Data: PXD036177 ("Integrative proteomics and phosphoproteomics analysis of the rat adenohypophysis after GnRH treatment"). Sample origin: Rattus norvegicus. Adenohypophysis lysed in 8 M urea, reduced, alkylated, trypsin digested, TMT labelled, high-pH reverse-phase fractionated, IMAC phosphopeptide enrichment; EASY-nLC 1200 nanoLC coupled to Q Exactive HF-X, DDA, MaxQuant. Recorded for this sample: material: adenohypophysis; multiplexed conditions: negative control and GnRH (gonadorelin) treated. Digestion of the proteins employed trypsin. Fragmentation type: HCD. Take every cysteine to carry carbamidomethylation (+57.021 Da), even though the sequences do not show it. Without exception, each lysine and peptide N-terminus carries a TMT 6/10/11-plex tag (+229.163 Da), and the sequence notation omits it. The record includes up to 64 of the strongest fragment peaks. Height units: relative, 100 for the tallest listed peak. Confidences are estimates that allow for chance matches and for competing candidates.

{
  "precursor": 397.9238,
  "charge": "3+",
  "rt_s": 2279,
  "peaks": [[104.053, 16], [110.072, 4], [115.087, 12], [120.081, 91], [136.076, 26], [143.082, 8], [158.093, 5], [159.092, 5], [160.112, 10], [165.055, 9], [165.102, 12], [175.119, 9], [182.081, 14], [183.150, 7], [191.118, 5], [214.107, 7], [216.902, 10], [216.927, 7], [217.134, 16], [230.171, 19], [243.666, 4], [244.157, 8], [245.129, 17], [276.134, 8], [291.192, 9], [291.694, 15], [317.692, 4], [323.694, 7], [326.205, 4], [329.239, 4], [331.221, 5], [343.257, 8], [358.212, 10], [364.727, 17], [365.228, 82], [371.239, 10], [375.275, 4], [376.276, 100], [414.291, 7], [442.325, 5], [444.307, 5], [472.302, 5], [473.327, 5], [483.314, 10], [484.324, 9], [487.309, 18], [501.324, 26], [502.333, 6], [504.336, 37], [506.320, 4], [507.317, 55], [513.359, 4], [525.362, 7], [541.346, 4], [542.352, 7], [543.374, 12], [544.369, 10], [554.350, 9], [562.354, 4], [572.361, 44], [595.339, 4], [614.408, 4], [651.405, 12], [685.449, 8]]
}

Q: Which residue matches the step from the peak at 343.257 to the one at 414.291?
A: Subtraction gives 71.034, which matches the residue mass of alanine (A) (71.037).

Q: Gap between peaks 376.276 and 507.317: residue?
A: The gap comes to 131.041. The residue that fits is methionine (M), residue mass 131.040.

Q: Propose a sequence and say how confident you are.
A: IASAIMK - near certain

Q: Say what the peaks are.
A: {"y1+": 376.276, "y2+": 507.317, "b1+": 343.257, "b2+": 414.291, "b3+": 501.324, "b4+": 572.361, "b5+": 685.449, "b3-H2O+": 483.314, "b4-H2O+": 554.350, "a3+": 473.327, "a4+": 544.369, "imm(M)": 104.053, "cleaved tag": 230.171}

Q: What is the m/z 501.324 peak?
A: The signal at m/z 501.324 corresponds to b3+, namely the first 3 residues (IAS), charge 1+.

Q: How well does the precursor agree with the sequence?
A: With a calculated m/z of 397.9227, the error comes to +2.8 ppm.